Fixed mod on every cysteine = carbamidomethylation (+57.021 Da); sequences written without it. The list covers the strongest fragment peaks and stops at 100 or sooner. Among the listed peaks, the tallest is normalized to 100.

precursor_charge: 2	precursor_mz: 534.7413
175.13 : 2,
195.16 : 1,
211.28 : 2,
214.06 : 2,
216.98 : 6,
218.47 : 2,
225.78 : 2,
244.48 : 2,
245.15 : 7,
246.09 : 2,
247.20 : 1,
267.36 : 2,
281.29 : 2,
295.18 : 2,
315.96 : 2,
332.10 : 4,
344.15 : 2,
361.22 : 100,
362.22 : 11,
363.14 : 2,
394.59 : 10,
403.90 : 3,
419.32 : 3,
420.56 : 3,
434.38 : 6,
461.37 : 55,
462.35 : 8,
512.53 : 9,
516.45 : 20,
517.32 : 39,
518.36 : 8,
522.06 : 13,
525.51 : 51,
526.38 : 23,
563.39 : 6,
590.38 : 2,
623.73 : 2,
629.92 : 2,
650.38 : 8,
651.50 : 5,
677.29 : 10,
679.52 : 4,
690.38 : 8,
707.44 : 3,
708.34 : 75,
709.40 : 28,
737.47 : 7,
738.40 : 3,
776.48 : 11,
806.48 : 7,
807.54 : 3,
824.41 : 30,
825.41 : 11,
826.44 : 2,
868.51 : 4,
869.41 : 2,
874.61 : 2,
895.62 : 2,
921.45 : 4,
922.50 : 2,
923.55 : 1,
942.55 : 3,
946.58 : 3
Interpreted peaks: {"y1 +R": 175.13, "y2 +W": 361.22, "y4 +SD": 563.39, "y5 +S": 650.38, "y6 +S": 737.47, "y7 +S": 824.41, "y8 +P": 921.45, "y8^2": 461.37, "b2 +FP": 245.15, "b3 +S": 332.10, "b4 +S": 419.32, "b7 +SSD": 708.34, "y2-NH3": 344.15, "y7-H2O": 806.48, "b7-H2O": 690.38, "parent-H2O^2": 525.51, "y2 isotope": 362.22, "y5 isotope": 651.50, "b7 isotope": 709.40, "y6 isotope": 738.40, "y7-H2O isotope": 807.54, "y7 isotope": 825.41, "y8 isotope": 922.50}
Rank 1: FPSSSSDWR
Estimated confidence: 99%
Competing matches: -
Modified residues: none; Theoretical neutral mass: 1067.4672 Da; Precursor mass error: +0.8 ppm; Share of listed intensity explained: 66%; Bond coverage: 7 of 8; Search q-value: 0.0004; Measured neutral mass: 1067.468 Da

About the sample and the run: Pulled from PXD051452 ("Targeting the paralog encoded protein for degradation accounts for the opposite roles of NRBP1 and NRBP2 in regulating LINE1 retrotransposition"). The sample under study is from Homo sapiens. Conditions of this sample: strain: MCF-7; material: cells; extract: immunoprecipitate, in-gel trypsin digest. The proteins had been digested by trypsin. Fragments were measured at unit resolution, so match them within 0.5 m/z.